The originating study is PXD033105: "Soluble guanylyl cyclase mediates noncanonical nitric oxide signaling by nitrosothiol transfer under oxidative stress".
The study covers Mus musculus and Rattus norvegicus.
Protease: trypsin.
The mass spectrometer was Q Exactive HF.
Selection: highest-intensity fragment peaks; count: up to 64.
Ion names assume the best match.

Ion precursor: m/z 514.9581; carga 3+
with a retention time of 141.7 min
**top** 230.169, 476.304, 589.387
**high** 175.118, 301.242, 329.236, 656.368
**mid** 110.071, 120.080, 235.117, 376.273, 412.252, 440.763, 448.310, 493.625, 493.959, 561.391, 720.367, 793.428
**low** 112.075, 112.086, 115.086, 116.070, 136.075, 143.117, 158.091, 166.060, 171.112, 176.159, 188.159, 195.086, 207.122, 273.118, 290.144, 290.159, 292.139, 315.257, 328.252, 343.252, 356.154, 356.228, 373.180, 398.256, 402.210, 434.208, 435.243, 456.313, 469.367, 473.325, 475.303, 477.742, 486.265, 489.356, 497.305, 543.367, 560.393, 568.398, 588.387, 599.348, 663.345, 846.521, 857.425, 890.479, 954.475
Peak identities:
110.071 Imm-H
112.086 Imm-R-NH3
120.080 Imm-F
143.117 int GL-CO
158.091 y1-NH3
171.112 int GL
175.118 y1
195.086 int HG
207.122 int PH-CO
230.169 cleaved tag
235.117 int PH
273.118 y2-NH3
290.144 y2
292.139 int PHG
301.242 a1
329.236 b1
373.180 y3-CH4SO
412.252 b5^2
440.763 b6^2
448.310 a2
476.304 b2
477.742 y8^2
486.265 y4-CH4SO
493.625 precursor-CH4SO^3
493.959 precursor-CH4SO^3 iso1
497.305 b7^2
561.391 a3
589.387 b3
599.348 y5-CH4SO
656.368 y6-CH4SO
663.345 y5
720.367 y6
793.428 y7-CH4SO
857.425 y7
890.479 y8-CH4SO
954.475 y8
Candidate sequences:
- (+229.16)-VFIPHGLIM(+15.99)DR (0.99)
PTMs: a TMT 6/10/11-plex tag on the N-terminus and oxidation on M9; Molecular formula: C68[13C]4H116N17[15N]O17S; Error: -4.3 ppm; Matched intensity: 83%; Cleavages seen: 9 of 10; Residues whose order the peaks leave open: I8-M9